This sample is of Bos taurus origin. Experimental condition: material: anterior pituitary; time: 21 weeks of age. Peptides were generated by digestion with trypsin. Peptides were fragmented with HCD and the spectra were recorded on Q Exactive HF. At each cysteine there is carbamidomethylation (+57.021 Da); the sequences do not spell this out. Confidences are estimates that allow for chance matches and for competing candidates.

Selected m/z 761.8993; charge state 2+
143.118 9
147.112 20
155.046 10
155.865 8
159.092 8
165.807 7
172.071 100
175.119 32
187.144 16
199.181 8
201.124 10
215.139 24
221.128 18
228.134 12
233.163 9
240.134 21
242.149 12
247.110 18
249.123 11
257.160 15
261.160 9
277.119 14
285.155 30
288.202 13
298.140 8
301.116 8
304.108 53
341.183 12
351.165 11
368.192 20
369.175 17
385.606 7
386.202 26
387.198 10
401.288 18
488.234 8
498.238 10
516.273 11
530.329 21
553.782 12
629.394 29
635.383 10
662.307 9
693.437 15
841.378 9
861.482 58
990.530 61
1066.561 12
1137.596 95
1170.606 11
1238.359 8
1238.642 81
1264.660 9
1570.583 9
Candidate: GNITFETMVEILR
Confidence: secure
Modifications: none; Calculated mass: 1521.7861 Da; Precursor error: -1.4 ppm; Share of listed intensity explained: 66%; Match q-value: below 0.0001; Protein match: Secernin-3 (SCRN3, Q17QS0); Taxon: Bos taurus
Labelled peaks: {"172.071": "b2", "1137.596": "y9", "1238.642": "y10", "990.530": "y8", "861.482": "y7", "175.119": "y1", "285.155": "b3", "629.394": "y5", "386.202": "b4", "215.139": "int. IT", "530.329": "y4", "368.192": "b4-H2O", "401.288": "y3", "221.128": "int. TF-CO", "369.175": "b4-NH3", "187.144": "int. IT-CO", "257.160": "a3", "277.119": "int. FE", "288.202": "y2", "228.134": "int. NI", "249.123": "int. TF", "155.046": "b2-NH3", "662.307": "b6"}